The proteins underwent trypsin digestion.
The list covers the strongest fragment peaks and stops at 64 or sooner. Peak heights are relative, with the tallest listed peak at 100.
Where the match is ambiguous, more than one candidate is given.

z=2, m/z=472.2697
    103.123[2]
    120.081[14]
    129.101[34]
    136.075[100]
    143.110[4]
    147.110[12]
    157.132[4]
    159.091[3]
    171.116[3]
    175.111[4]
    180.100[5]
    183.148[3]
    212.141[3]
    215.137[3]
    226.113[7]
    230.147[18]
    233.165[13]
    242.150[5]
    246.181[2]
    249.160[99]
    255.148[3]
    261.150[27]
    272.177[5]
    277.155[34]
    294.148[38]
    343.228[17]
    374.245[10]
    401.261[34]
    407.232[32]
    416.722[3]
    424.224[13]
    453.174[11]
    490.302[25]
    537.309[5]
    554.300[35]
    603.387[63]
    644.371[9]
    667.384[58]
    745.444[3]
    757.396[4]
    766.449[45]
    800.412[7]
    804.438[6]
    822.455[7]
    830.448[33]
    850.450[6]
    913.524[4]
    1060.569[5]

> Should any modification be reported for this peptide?
Affirmative: oxidation on M6.

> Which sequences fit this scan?
IYLFLM(+15.99)K
Assignment confidence: confident, 99%
Next best: nothing close

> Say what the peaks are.
| m/z | ion |
|---|---|
| 294.148 | y2 |
| 407.232 | y3 |
| 554.300 | y4 |
| 667.384 | y5 |
| 830.448 | y6 |
| 277.155 | b2 |
| 537.309 | b4 |
| 129.101 | y1-H2O |
| 230.147 | y2-CH4SO |
| 490.302 | y4-CH4SO |
| 603.387 | y5-CH4SO |
| 766.449 | y6-CH4SO |
| 249.160 | a2 |
| 374.245 | internal LFL |
| 424.224 | internal YLF |
| 120.081 | Imm-F |
| 136.075 | Imm-Y |

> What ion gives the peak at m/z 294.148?
m/z 294.148 is assigned as y2, that is, the last 2 residues (MK), charge 1+.

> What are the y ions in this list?
y2, y3, y4, y5 and y6.